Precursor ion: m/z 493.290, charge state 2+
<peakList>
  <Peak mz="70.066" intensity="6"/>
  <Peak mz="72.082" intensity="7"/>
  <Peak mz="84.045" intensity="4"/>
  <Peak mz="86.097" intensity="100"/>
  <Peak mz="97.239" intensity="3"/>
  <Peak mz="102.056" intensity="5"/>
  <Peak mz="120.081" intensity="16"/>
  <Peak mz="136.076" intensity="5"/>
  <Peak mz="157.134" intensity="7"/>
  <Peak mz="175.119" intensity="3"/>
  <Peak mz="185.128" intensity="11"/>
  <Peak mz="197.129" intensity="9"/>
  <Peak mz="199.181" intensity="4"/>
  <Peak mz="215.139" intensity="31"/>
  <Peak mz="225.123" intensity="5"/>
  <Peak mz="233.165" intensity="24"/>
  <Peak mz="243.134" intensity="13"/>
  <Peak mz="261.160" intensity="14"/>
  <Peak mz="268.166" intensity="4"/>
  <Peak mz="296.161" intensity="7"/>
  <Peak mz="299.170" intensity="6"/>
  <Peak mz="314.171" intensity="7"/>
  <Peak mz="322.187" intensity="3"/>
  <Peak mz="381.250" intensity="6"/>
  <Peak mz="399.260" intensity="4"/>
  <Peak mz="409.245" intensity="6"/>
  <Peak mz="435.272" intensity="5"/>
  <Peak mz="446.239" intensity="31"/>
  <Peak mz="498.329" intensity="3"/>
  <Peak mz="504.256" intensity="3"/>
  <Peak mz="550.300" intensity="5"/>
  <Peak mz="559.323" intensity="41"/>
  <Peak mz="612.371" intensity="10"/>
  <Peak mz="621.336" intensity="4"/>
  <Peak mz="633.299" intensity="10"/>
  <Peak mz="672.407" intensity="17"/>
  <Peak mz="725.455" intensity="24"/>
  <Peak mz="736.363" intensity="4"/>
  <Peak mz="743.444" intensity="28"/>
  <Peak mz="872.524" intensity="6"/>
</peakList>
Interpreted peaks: imm(L/I) 86.097, y4+ 559.323, a2+ 215.139, y3+ 446.239, y6+ 743.444, internal-LF-CO 233.165, y5+ 672.407, imm(F) 120.081, internal-LF 261.160, b2+ 243.134, y1+ 185.128, b3-H2O+ 296.161, b3+ 314.171, b4-H2O+ 409.245, y2+ 299.170, b2-H2O+ 225.123, a1+ 102.056, imm(E-H2O) 84.045
Assignment: ELALLFNR(+10.01)
Confidence: high
Explained intensity: 73%
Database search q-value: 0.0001

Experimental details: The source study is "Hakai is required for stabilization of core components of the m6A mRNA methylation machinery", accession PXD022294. The sample comes from Drosophila melanogaster. Enzyme used for proteolysis: trypsin. Setup: Q Exactive Plus, HCD.